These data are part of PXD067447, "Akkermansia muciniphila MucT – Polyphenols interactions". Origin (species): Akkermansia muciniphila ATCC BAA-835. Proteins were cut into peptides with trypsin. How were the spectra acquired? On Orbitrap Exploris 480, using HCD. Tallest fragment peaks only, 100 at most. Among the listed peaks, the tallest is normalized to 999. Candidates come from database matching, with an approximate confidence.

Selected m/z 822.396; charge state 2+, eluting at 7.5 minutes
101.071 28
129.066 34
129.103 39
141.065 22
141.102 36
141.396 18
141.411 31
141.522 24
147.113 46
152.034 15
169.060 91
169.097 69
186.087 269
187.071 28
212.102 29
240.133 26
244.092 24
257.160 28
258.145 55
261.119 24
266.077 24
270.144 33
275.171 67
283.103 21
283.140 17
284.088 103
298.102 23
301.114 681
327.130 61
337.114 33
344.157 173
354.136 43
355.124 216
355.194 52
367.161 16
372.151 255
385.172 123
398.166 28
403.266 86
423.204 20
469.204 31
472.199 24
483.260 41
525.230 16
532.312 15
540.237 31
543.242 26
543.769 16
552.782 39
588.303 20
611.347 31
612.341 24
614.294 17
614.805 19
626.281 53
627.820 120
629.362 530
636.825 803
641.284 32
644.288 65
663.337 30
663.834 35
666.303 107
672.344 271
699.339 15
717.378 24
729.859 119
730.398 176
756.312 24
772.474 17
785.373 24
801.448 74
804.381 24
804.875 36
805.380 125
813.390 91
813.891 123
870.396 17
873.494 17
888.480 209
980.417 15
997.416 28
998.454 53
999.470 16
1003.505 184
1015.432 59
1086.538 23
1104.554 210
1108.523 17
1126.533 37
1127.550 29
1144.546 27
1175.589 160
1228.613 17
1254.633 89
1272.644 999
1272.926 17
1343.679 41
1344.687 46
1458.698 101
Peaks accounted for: y12 at 1272.644; y12(2+) at 636.825; b3 at 301.114; y5 at 629.362; y13(2+) at 672.344; b2 at 186.087; b4 at 372.151; b4-NH3 at 355.124; y10 at 1104.554; y8 at 888.480; y9 at 1003.505; a4 at 344.157; y11 at 1175.589; internal PATD at 385.172; precursor-NH3(2+) at 813.891; y12-H2O(2+) at 627.820; y14(2+) at 729.859; b3-NH3 at 284.088; y14 at 1458.698; precursor-H2O(2+) at 813.390; b2-NH3 at 169.060; y12-H2O at 1254.633; y3 at 403.266; y7 at 801.448; internal AP at 169.097; y2 at 275.171; b11 at 1015.432; y2-NH3 at 258.145; y1 at 147.113; y13 isotope at 1344.687; y13 at 1343.679; internal PEKQ at 483.260; y10(2+) at 552.782; y1-H2O at 129.103; internal AP-CO at 141.102; y13-NH3(2+) at 663.834; internal PAT at 270.144; b7 at 641.284; y5-H2O at 611.347; b5 at 469.204; b6 at 540.237; y13-H2O(2+) at 663.337; internal DA at 187.071; y2-H2O at 257.160; imm Q at 101.071; b11-H2O at 997.416; internal PATDSA at 543.242; internal APA at 240.133; y5-NH3 at 612.341; internal QD at 244.092; y15-NH3(2+) at 785.373; b8 at 756.312; y10-H2O at 1086.538; b3-H2O at 283.103; y11(2+) at 588.303; y10-H2O(2+) at 543.769; y4 at 532.312
Candidates, best first:
- GQDAPATDSATPEKQK [near certain, 99%]
Mods: none
Elemental formula: C67H110N20O28
Share of listed intensity explained: 83%
Species: Akkermansia muciniphila
Order taken from the database: G1-Q2, A10-T11